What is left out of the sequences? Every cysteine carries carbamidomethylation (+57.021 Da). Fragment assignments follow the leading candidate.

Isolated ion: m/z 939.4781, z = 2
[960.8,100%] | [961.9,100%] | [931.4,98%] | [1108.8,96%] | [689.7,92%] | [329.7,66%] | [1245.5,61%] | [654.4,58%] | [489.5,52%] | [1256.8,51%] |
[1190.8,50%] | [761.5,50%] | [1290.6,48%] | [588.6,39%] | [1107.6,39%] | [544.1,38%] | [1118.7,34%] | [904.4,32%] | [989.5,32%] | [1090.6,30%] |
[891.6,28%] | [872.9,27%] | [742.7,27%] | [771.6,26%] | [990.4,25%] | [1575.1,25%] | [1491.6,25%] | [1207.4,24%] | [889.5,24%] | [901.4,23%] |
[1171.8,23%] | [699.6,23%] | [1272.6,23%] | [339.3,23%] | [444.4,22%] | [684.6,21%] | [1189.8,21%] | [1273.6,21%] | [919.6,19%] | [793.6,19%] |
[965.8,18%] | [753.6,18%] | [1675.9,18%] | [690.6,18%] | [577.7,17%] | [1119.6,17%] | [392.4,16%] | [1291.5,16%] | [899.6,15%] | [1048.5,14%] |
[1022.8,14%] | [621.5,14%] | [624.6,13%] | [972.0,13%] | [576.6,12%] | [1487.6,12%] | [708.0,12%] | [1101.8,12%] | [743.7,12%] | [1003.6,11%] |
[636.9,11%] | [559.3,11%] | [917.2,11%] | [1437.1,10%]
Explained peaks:
ion	m/z
y4+	392.4
y6+ +PV	588.6
y7+ +T	689.7
y9+ +EA	889.5
y10+ +A	960.8
y11+ +F	1107.6
b5+	444.4
b6+ +D	559.3
b8+ +LV	771.6
b10+ +FA	989.5
b11+ +E	1118.7
b13+ +AT	1290.6
b7-H2O+	654.4
b8-H2O+	753.6
b12-H2O+	1171.8
b13-H2O+	1272.6
y11-NH3+ or a11+	1090.6
b12+ or y12-NH3+	1189.8
precursor-NH3++	931.4
y7+ 13C	690.6
b10+ 13C	990.4
b11+ 13C	1119.6
b13-H2O+ 13C	1273.6
b13+ 13C	1291.5
Assignment: SADLGDLVFAEATPVSTGK
Confidence: confident
Modifications: none
Molecular formula: C82H132N20O30
Calculated mass: 1876.9418 Da
Share of listed intensity explained: 43%
Cleavages seen: 9 of 18
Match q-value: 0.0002
Measured neutral mass: 1876.942 Da
Residues whose order the peaks leave open: S1-G5, L7-V8, P14-V15, S16-K19

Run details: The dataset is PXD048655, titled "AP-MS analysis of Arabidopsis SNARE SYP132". Species: Arabidopsis thaliana. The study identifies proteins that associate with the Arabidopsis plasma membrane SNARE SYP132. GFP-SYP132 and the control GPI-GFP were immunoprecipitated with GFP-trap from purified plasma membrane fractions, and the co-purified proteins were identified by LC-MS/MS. Sample details: material: plasma membrane fraction, GFP-trap co-immunoprecipitate. Proteolysis was carried out with trypsin. MS2 spectra: CID, acquired on LTQ Orbitrap Elite. Low-resolution MS/MS; allow 0.5 m/z on fragment masses.